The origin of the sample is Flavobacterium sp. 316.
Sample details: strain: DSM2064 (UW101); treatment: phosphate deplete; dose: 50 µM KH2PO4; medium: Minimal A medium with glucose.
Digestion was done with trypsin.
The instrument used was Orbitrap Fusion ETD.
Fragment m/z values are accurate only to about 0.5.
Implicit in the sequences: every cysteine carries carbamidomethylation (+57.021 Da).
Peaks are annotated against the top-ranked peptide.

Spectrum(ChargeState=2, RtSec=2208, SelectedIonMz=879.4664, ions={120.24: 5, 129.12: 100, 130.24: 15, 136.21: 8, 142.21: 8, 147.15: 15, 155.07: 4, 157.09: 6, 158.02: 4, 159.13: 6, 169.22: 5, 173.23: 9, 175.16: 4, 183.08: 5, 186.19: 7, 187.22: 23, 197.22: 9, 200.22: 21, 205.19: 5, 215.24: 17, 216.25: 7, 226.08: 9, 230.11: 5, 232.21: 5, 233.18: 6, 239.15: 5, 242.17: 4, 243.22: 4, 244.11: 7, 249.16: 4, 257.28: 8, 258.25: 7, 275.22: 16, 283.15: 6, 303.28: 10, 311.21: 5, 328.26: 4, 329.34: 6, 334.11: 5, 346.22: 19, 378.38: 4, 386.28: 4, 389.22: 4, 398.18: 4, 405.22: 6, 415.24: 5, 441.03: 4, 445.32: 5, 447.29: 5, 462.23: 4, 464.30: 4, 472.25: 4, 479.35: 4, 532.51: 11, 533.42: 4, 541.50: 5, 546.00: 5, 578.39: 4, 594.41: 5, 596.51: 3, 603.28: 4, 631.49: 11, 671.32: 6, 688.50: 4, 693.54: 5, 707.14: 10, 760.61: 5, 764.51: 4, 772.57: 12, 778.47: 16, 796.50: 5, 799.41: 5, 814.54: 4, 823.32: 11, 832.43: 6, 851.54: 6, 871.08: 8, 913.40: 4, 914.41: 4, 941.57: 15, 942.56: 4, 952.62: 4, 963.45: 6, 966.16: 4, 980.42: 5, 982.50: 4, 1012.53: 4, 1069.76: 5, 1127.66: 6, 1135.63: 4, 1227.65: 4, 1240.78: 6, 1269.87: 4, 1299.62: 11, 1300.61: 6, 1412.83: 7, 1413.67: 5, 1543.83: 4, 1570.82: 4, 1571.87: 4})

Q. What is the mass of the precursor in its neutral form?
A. 1756.918 Da [(m/z − 1.00728) × 2].

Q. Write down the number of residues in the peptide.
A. 16 residues long.

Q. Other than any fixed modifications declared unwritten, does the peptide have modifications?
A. No, none to report.

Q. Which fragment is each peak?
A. 147.15 is y1, 275.22 is y2, 445.32 is y4, 532.51 is y5, 631.49 is y6, 778.47 is y7, 941.57 is y8, 1069.76 is y9, 1240.78 is y11, 1543.83 is y14, 772.57 is y14(2+), 823.32 is y15(2+), 215.24 is b2, 980.42 is b9, 1127.66 is b10, 129.12 is y1-H2O, 257.28 is y2-H2O, 329.34 is y3-NH3, 197.22 is b2-H2O, 671.32 is b7-H2O, 799.41 is b8-H2O, 963.45 is b9-NH3, 187.22 is a2, 346.22 is b3 or y3, 707.14 is y13(2+) or b13(2+), 120.24 is F immonium, 136.21 is Y immonium, 533.42 is y5 13C, 942.56 is y8 13C

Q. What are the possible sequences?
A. LTMGDGNKYFVSVAKK (0.99)

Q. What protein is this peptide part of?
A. Uncharacterized protein (NU08_0039, A0A444W4F6, Flavobacterium anhuiense), residues 159 to 174 (shared; other genes: 1).

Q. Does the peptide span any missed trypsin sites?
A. The chain stayed uncut after K8 and K15, which makes 2.

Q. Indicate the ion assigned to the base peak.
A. m/z 129.12 is identified as y1-H2O, representing the last residue (K), charge 1+ after loss of water.